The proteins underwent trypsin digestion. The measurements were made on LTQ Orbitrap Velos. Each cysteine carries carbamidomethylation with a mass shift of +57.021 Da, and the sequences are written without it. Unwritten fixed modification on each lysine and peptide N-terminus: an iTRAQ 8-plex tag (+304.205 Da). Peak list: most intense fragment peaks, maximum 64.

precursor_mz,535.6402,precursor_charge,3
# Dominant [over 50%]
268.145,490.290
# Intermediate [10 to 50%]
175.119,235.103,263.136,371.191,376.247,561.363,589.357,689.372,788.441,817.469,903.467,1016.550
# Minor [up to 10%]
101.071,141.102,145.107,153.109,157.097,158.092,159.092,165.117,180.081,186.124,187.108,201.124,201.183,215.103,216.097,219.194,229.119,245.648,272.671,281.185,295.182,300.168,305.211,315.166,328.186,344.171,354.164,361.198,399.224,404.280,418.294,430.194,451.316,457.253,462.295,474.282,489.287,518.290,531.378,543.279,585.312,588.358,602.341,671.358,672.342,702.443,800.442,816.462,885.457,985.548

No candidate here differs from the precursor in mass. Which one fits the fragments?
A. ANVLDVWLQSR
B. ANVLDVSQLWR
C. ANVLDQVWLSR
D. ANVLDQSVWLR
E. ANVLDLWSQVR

B
How many b and y ions does each candidate match? 10 for A, 13 for B, 9 for C, 10 for D and 10 for E.

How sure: confident
Ion assignments: 101.071 immonium Q | 158.092 y1-NH3 | 159.092 immonium W | 175.119 y1 | 187.108 internal-VS | 201.124 internal-LD-CO | 215.103 internal-DV | 216.097 internal-SQ | 229.119 internal-LD | 300.168 internal-LW | 305.211 cleaved tag | 315.166 internal-VSQ | 328.186 internal-VLD | 344.171 y2-NH3 | 361.198 y2 | 376.247 b1 | 430.194 internal-DVSQ | 457.253 y3-NH3 | 462.295 a2 | 474.282 y3 | 490.290 b2 | 561.363 a3 | 585.312 y4-NH3 | 589.357 b3 | 602.341 y4 | 671.358 y5-H2O | 672.342 y5-NH3 | 689.372 y5 | 702.443 b4 | 788.441 y6 | 800.442 b5-NH3 | 817.469 b5 | 885.457 y7-H2O | 903.467 y7 | 1016.550 y8